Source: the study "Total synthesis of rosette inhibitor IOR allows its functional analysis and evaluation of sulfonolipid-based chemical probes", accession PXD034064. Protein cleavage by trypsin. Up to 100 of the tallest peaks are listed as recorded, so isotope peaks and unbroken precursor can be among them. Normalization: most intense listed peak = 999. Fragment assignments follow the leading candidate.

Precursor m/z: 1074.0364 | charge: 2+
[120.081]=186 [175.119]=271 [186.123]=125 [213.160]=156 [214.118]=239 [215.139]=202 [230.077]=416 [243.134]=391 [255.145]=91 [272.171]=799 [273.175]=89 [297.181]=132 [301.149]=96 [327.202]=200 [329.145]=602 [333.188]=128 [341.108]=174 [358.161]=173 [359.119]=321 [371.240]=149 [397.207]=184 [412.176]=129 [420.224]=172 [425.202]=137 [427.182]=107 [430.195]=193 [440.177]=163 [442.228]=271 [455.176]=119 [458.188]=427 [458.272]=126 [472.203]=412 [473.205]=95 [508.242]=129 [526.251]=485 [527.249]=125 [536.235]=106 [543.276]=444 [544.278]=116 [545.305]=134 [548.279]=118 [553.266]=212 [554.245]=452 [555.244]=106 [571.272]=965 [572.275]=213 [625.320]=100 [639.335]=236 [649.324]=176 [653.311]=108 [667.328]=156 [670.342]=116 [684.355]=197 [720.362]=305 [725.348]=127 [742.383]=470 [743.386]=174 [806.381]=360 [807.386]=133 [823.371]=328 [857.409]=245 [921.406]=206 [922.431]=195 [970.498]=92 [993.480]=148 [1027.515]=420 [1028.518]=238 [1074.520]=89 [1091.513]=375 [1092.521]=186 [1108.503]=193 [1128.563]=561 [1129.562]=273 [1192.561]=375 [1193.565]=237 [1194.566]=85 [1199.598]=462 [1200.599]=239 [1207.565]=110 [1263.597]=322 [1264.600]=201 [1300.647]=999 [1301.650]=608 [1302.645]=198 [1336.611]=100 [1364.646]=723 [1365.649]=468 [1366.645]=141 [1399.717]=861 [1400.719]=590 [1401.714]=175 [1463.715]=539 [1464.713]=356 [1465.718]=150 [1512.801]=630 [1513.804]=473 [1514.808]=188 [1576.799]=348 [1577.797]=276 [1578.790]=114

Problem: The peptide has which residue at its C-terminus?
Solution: Arginine [R].

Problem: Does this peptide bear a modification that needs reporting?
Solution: Yes, the peptide has oxidation on M15.

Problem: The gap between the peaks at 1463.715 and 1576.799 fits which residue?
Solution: That is a gap of 113.084, so it matches leucine or isoleucine (L/I) (residue mass 113.084).

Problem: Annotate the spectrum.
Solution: 1300.647 y13-CH4SO, 571.272 b5, 1399.717 y14-CH4SO, 272.171 y2, 1364.646 y13, 1512.801 y15-CH4SO, 1301.650 y13-CH4SO M+1, 329.145 int. DNV, 1400.719 y14-CH4SO M+1, 1128.563 y11-CH4SO, 1463.715 y14, 1513.804 y15-CH4SO M+1, 742.383 y7-CH4SO, 1365.649 y13 M+1, 1199.598 y12-CH4SO, 554.245 b5-NH3, 543.276 a5, 458.188 int. EDNV, 1027.515 y10-CH4SO, 472.203 b4, 243.134 b2, 1091.513 y10, 1192.561 y11, 806.381 y7, 1464.713 y14 M+1, 1576.799 y15, 1263.597 y12, 359.119 int. EDN, 1577.797 y15 M+1, 1129.562 y11-CH4SO M+1, 175.119 y1, 442.228 int. DNVI, 857.409 y8-CH4SO, 1200.599 y12-CH4SO M+1, 1028.518 y10-CH4SO M+1, 1193.565 y11 M+1, 572.275 b5 M+1, 553.266 b5-H2O, 921.406 y8, 215.139 a2, 1264.600 y12 M+1, 327.202 int. NVI, 1302.645 y13-CH4SO M+2, 684.355 b6, 1514.808 y15-CH4SO M+2, 1092.521 y10 M+1, 1401.714 y14-CH4SO M+2, 341.108 int. EDN-H2O, 743.386 y7-CH4SO M+1, 358.161 b3, 667.328 b6-NH3, 1465.718 y14 M+2, 371.240 y3, 1366.645 y13 M+2, 545.305 y5, 807.386 y7 M+1, 458.272 y4, 455.176 b4-NH3, 544.278 a5 M+1, 1578.790 y15 M+2, 555.244 b5-NH3 M+1, 473.205 b4 M+1, 970.498 y9-CH4SO, 255.145 y2-NH3, 273.175 y2 M+1, 1194.566 y11 M+2

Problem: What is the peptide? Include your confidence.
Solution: LEDNVIVTATGIDNM(ox)SSVPR
ID confidence: 99%

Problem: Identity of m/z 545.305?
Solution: The m/z 545.305 peak is y5, meaning the last 5 residues (SSVPR), charge 1+.

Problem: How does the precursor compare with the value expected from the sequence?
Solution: +0.3 ppm, based on a calculated m/z of 1074.0361.

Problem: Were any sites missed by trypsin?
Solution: Zero missed sites.

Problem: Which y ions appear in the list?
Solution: y1, y2, y3, y4, y5, y7, y8, y10, y11, y12, y13, y14 and y15.